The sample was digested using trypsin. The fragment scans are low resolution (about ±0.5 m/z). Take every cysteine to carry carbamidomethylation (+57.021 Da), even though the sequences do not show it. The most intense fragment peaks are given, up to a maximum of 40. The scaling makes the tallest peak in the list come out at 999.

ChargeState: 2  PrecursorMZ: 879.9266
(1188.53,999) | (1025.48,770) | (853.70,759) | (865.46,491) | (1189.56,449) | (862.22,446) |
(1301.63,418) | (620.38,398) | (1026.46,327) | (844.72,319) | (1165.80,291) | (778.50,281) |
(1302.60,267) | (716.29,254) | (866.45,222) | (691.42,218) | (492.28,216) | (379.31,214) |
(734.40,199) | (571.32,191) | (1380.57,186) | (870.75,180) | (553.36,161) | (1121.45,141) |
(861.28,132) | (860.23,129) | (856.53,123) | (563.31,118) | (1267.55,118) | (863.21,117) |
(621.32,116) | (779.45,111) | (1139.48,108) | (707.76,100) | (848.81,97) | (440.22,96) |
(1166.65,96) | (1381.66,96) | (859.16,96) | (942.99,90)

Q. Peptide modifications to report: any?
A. No, none to report.

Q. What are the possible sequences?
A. ATGDILYCSSAGALGFR
Probability: 99%

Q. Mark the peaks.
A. [(379.31, "y3+"), (440.22, "b5-H2O+"), (492.28, "y4+"), (553.36, "b6-H2O+"), (563.31, "y5+"), (571.32, "b6+"), (620.38, "y6+"), (621.32, "y6+ M+1"), (691.42, "y7+"), (716.29, "b7-H2O+"), (734.40, "b7+"), (778.50, "y8+"), (779.45, "y8+ M+1"), (844.72, "y16++"), (865.46, "y9+"), (866.45, "y9+ M+1"), (870.75, "parent-H2O++"), (1025.48, "y10+"), (1026.46, "y10+ M+1"), (1121.45, "b11-H2O+"), (1139.48, "b11+"), (1188.53, "y11+"), (1189.56, "y11+ M+1"), (1267.55, "b13+"), (1301.63, "y12+"), (1302.60, "y12+ M+1"), (1380.57, "b14+"), (1381.66, "b14+ M+1")]

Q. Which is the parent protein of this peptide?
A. 28S ribosomal protein S11, mitochondrial (A0A8W8HLG9), residues 93 to 109 (shared; other genes: 1).

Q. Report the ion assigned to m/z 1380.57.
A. m/z 1380.57 represents b14+, namely the first 14 residues (ATGDILYCSSAGAL), charge 1+.

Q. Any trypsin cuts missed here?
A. None present.